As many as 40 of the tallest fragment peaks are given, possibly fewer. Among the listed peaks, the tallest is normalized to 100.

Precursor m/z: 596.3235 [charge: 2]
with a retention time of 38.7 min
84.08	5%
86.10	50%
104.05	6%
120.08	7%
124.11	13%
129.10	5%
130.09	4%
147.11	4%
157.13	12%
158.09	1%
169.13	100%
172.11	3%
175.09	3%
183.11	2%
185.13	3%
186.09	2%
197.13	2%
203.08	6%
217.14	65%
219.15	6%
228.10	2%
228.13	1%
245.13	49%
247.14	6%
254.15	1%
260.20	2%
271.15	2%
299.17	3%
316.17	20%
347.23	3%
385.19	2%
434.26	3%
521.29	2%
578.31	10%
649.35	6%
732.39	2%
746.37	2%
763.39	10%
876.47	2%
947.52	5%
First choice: IMAINAGSSSLK, secure, 99%
Molecular formula: C50H90N14O17S
Theoretical neutral mass: 1190.6329 Da
Mass error: -0.4 ppm
Bond coverage: 10 of 11
From protein: Acetate kinase (ackA, A0A0B6ANN3)
Protein's organism: Priestia megaterium
Order taken from the database: I1-M2
Fragment matches:
84.08	5% (immonium K-NH3)
86.10	50% (immonium L/I)
104.05	6% (immonium M)
120.08	7% (?)
124.11	13% (?)
129.10	5% (y1-H2O)
130.09	4% (y1-NH3)
147.11	4% (y1)
157.13	12% (AI-CO internal)
158.09	1% (NA-CO internal)
169.13	100% (?)
172.11	3% (?)
175.09	3% (MA-CO internal)
183.11	2% (?)
185.13	3% (AI internal)
186.09	2% (NA internal)
197.13	2% (?)
203.08	6% (MA internal)
217.14	65% (a2)
219.15	6% (?)
228.10	2% (?)
228.13	1% (IN internal)
245.13	49% (b2)
247.14	6% (?)
254.15	1% (?)
260.20	2% (y2)
271.15	2% (?)
299.17	3% (AIN internal)
316.17	20% (b3)
347.23	3% (y3)
385.19	2% (?)
434.26	3% (y4)
521.29	2% (y5)
578.31	10% (y6)
649.35	6% (y7)
732.39	2% (?)
746.37	2% (y8-NH3)
763.39	10% (y8)
876.47	2% (y9)
947.52	5% (y10)

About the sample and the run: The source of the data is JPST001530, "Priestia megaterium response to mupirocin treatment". Derived from Priestia megaterium NBRC 15308 = ATCC 14581. The sample: strain: NBRC 15308 (ATCC 14581). The peptides come from proteins digested with trypsin. Instrument used: Q Exactive.